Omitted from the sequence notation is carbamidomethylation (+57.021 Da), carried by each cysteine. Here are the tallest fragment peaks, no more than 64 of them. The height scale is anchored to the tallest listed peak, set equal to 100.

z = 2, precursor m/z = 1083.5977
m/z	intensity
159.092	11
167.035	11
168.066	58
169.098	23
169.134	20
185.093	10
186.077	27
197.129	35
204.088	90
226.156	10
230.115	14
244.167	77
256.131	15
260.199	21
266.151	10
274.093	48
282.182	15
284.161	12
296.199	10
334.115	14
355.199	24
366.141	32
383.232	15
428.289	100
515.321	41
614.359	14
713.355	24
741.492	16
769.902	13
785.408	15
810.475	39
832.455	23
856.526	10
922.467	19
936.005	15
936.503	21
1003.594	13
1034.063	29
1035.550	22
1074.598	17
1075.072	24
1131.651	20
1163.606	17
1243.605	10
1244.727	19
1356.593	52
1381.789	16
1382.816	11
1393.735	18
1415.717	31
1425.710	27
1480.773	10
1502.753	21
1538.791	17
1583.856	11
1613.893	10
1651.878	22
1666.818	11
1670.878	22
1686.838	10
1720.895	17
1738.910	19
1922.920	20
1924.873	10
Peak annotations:
ion	m/z
int. PA	169.098
a(2)	169.134
int. SP	185.093
b(2)	197.129
int. SPA	256.131
y(2)	260.199
int. PVS-H2O	266.151
int. PAI	282.182
int. PVS	284.161
b(3)	296.199
b(4)	383.232
y(4)	428.289
y(5)	515.321
y(11)-NH3^2+	614.359
b(13)^2+	713.355
y(7)	741.492
b(14)^2+	769.902
b(8)	785.408
y(8)	856.526
b(9)	922.467
y(17)^2+	936.005
y(17)^2+ isotope	936.503
y(9)	1003.594
y(19)^2+	1034.063
b(10)	1035.550
precursor-H2O^2+	1074.598
y(10)	1131.651
b(11)	1163.606
y(11)	1244.727
y(12)	1381.789
b(13)	1425.710
b(14)	1538.791
y(14)	1583.856
b(15)	1651.878
y(15)	1670.878
b(16)-H2O	1720.895
b(16)	1738.910
Candidate peptides:
  VPVSLSSDHLQFDLLSPAIK	near certain
Modified residues: none; Precursor error: +3.5 ppm; Cleavages seen: 16 of 19

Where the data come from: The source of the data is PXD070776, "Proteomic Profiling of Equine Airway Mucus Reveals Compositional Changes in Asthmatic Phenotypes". Organism of origin: Equus caballus. The sample: material: airway mucus from bronchoalveolar lavage fluid; extract: Alcian Blue precipitated mucus pellet, FASP tryptic digest. Proteolysis: trypsin. The measurements used Q Exactive HF as the mass spectrometer and HCD for fragmentation.